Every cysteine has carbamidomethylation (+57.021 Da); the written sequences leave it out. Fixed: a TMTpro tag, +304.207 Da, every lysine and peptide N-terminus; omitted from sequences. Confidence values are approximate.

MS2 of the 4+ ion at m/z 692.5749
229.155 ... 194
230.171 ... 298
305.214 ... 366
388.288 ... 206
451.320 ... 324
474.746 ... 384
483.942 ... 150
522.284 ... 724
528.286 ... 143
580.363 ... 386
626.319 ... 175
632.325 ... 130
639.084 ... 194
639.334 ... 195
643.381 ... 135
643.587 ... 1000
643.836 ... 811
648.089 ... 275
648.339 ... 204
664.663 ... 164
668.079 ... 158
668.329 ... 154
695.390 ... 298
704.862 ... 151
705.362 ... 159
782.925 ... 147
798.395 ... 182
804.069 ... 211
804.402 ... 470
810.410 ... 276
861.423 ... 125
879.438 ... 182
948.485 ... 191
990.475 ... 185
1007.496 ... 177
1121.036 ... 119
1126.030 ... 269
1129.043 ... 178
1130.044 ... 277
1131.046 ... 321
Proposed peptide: WGREDKS(ph)DQS(ph)DDEK (prob. 99%)
Formula: C92[13C]21H180N24[15N]6O45P2 | Monoisotopic mass: 2766.2721 Da | Share of listed intensity explained: 30% | Backbone bonds with an ion: 5 of 13 | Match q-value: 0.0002 | Order not shown by the fragments: W1-D5, K6-S10
Peak labels: whole tag 305.214 | y1+ 451.320 | b5++ 474.746 | y2+ 580.363 | prec-H3PO4++++ 668.079 | prec-H3PO4++++ M+1 668.329 | y3+ 695.390 | b8-H3PO4++ 782.925 | y4+ 810.410 | y9-H3PO4++ 861.423 | y5-H3PO4+ 879.438 | b5+ 948.485 | y6-H3PO4+ 1007.496

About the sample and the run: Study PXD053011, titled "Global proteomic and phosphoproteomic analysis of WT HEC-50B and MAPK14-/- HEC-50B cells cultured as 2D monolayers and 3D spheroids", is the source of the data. The sample under study is from Homo sapiens. CSK lysis, reduction/alkylation, LysC/trypsin digestion, TMTpro 16plex labelling, pooling, high pH reversed-phase fractionation, Fe-NTA phosphopeptide enrichment; nanoLC on Aurora C18, 100 min gradient, Orbitrap Exploris 480 turboTMTpro, HCD. Sample conditions: strain: HEC-50B; material: cells; time: 12 days culture; extract: phosphopeptides (Fe-NTA enrichment); mixed conditions: wild type and MAPK14 knockout, 2D monolayer and 3D spheroid; fraction: 4. Proteolysis was carried out with trypsin. Run on Orbitrap Exploris 480, fragmented with HCD.